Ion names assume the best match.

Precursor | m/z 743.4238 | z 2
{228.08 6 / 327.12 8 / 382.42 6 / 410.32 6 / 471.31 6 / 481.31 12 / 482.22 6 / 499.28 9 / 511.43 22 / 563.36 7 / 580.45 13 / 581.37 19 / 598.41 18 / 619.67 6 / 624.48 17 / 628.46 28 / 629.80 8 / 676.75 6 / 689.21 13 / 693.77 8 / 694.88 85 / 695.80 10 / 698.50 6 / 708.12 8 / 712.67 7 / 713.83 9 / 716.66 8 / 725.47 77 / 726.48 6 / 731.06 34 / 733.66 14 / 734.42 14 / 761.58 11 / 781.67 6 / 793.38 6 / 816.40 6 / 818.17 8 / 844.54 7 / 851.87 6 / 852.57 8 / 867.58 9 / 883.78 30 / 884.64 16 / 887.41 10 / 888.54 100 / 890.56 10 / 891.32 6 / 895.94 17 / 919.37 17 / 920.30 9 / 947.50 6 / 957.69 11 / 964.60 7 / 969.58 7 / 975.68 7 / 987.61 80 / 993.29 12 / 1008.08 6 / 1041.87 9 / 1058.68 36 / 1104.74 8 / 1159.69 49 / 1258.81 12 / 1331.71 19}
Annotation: 382.42: y3; 511.43: y4; 624.48: y5; 725.47: y6; 888.54: y7; 987.61: y8; 1058.68: y9; 1159.69: y10; 1258.81: y11; 228.08: b2; 327.12: b3; 499.28: b5; 598.41: b6; 761.58: b7; 975.68: b9; 1104.74: b10; 1331.71: b12; 969.58: y8-H2O; 410.32: b4-H2O; 481.31: b5-H2O; 581.37: b6-NH3; 844.54: b8-H2O; 957.69: b9-H2O; 471.31: a5; 580.45: y10 2+ or b6-H2O; 734.42: p-H2O 2+; 726.48: y6 isotope
Sequences that fit: {"LNVTAVYTIEQVK(+8.01)": "99%"}
Chemical formula: C61[13C]6H112N14[15N]2O21
Theoretical neutral mass: 1484.8330 Da
Error: +0.0 ppm
Share of listed intensity explained: 56%
Cleavages seen: 10 of 12
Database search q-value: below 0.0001
Neutral mass: 1484.833 Da

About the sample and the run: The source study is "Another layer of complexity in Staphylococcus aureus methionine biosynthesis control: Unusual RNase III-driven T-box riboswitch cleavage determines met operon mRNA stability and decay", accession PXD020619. Origin (species): Staphylococcus aureus subsp. aureus str. Newman. Digestion was done with trypsin. These are CID spectra. Fragments were measured at unit resolution, so match them within 0.5 m/z.